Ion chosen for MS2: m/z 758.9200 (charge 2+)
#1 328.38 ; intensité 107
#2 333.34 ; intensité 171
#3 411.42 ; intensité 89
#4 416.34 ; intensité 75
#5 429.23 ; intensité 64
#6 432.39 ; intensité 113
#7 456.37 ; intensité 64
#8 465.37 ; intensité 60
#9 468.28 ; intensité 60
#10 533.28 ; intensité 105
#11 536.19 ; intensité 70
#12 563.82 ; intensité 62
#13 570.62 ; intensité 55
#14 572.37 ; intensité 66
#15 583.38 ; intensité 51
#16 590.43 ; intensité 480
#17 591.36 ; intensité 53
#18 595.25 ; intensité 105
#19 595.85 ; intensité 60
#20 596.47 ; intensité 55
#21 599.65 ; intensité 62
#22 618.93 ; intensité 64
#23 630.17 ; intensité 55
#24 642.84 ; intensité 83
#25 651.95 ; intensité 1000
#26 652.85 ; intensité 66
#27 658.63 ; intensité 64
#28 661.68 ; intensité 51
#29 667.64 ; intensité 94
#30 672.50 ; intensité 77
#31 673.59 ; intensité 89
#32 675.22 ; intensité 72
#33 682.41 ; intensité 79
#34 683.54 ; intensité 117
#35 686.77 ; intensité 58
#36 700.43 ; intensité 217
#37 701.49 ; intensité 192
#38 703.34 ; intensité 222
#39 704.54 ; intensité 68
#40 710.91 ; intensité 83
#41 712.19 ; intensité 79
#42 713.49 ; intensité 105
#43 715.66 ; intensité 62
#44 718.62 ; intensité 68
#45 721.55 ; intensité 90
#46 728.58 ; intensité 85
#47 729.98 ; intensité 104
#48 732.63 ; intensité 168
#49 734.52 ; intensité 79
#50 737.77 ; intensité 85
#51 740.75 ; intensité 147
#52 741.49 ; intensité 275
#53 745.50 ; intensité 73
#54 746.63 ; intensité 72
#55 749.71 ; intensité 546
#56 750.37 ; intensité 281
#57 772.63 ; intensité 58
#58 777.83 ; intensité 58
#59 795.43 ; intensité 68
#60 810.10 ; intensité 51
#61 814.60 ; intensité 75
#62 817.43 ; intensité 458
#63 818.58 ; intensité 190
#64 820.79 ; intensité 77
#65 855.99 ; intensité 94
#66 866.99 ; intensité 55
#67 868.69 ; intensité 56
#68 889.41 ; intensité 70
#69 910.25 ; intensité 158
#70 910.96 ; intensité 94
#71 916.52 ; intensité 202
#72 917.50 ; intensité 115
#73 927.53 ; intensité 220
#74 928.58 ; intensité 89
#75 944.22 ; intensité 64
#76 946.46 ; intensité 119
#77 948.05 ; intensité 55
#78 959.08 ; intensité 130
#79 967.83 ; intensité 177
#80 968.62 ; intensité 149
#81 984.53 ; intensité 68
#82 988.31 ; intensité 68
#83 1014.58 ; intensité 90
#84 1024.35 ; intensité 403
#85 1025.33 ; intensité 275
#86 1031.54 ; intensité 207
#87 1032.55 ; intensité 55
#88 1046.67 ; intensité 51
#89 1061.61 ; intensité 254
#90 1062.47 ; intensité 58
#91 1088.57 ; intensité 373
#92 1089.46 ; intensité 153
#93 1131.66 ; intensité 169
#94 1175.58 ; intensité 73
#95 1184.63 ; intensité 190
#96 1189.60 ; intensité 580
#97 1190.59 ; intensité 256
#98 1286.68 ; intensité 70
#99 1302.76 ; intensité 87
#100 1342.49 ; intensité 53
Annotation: b4 at 429.23; y4 at 432.39; b5-H2O at 468.28; y5 at 533.28; y6-H2O at 572.37; b6-H2O at 583.38; y6 at 590.43; y6 M+1 at 591.36; y12^2 at 595.25; y13^2 at 651.95; b7-H2O at 682.41; b7 at 700.43; y7 at 703.34; y7 M+1 at 704.54; p-H2O^2 at 749.71; y8 at 817.43; y8 M+1 at 818.58; y9 at 916.52; y9 M+1 at 917.50; b9 at 927.53; b9 M+1 at 928.58; b10 at 984.53; y10 at 1031.54; y10 M+1 at 1032.55; y11 at 1088.57; y11 M+1 at 1089.46; b12 at 1184.63; y12 at 1189.60; y12 M+1 at 1190.59; y13 at 1302.76
Peptide call: TLITGDVNLGTVTGR (confident)
Modifications: none; Molecular formula: C64H113N19O23; Monoisotopic mass: 1515.8257 Da; Share of listed intensity explained: 48%; Backbone bonds with an ion: 11 of 14; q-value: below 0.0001

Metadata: Species listed for the study: Bathymodiolus thermophilus and Bathymodiolus azoricus. The sample: material: gill tissue. The sample was digested using trypsin. MS2 resolution: low (0.5 m/z tolerance).